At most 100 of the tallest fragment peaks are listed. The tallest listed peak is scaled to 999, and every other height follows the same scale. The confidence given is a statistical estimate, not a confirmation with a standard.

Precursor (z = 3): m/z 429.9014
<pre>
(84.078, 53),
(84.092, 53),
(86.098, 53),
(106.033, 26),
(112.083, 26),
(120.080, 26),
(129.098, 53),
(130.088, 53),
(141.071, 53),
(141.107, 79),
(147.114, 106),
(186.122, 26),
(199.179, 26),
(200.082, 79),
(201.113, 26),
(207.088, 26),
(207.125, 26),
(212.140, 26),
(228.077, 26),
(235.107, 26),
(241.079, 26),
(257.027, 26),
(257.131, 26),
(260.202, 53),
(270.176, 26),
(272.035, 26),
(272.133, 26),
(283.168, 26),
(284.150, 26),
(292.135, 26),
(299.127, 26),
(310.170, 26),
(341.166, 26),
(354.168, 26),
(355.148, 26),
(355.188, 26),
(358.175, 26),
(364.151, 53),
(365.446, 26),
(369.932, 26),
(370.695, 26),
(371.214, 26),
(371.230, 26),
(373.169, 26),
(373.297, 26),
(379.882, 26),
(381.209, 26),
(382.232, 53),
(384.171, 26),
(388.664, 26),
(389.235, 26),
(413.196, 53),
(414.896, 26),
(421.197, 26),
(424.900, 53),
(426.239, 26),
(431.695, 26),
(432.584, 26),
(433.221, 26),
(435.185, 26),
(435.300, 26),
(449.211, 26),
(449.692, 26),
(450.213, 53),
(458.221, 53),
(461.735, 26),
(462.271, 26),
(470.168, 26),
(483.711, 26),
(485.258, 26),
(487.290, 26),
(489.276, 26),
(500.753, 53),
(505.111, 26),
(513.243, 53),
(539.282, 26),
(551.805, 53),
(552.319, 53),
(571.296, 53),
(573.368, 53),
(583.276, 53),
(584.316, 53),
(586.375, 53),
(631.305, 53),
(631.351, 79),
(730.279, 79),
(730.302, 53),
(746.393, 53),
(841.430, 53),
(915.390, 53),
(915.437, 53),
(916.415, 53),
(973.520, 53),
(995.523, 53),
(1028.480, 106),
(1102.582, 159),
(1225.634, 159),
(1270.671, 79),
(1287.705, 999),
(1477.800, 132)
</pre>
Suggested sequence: (cam)-KEERDAEILK
Probability: 50%
Close rivals: K(cam)EERDAEILK (prob. 35%)
The peaks do not settle the modification site.
Measured neutral mass: 1286.682 Da
Labelled peaks for the first candidate: 86.098 immonium L/I, 130.088 y1-NH3, 147.114 y1, 186.122 b1, 260.202 y2, 292.135 b4-NH3++, 358.175 b5++, 373.297 y3, 449.211 b7-H2O++, 449.692 b7-NH3++, 458.221 b7++, 487.290 y8++, 551.805 y9++, 571.296 b9++, 573.368 y5, 583.276 b4-NH3, 915.437 b7, 973.520 y8, 1028.480 b8, 1102.582 y9, 1287.705 p

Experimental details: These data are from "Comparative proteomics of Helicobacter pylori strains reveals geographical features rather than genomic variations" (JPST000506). Experimental condition: organism: Helicobacter pylori. Proteins were cut into peptides with trypsin.